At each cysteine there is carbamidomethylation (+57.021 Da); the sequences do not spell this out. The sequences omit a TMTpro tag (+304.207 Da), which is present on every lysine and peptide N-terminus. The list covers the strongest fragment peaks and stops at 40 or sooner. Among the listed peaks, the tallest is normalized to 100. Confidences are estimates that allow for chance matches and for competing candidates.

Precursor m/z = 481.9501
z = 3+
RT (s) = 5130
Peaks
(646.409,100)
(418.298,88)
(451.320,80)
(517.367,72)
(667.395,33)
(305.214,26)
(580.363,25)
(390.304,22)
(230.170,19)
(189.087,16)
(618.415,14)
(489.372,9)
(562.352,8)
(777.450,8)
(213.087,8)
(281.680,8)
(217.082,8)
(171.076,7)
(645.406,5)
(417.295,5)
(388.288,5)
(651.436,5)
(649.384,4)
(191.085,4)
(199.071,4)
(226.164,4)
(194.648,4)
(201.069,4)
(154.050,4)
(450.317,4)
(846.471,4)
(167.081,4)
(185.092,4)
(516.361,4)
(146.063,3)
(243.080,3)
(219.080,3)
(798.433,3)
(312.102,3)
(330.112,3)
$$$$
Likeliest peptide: LVEMSEK
Certainty: 99%
Modifications: only the fixed ones | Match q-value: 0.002 | Precursor neutral mass: 1442.828 Da | Order not shown by the fragments: none
Fragment annotation:
* 646.41 = b3
* 418.30 = b1
* 451.32 = y1
* 517.37 = b2
* 667.40 = y3
* 305.21 = cleaved tag
* 580.36 = y2
* 390.30 = a1
* 189.09 = int(SE-CO)
* 618.42 = a3
* 489.37 = a2
* 562.35 = y2-H2O
* 777.45 = b4
* 281.68 = y2-H2O^2
* 217.08 = int(SE)
* 649.38 = y3-H2O
* 191.09 = int(MS-CO)
* 199.07 = int(SE-H2O)
* 226.16 = y1^2
* 201.07 = int(MS-H2O)
* 846.47 = b5-H2O
* 219.08 = int(MS)
* 798.43 = y4

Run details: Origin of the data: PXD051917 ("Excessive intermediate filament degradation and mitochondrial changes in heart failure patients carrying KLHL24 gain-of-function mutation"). The biological source of the sample is Homo sapiens. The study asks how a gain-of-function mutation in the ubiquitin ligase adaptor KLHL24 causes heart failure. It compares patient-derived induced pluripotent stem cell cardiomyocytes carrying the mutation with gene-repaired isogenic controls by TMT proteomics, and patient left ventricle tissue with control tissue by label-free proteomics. The sample was digested using trypsin. MS instrument: Orbitrap Exploris 480 | fragmentation: HCD.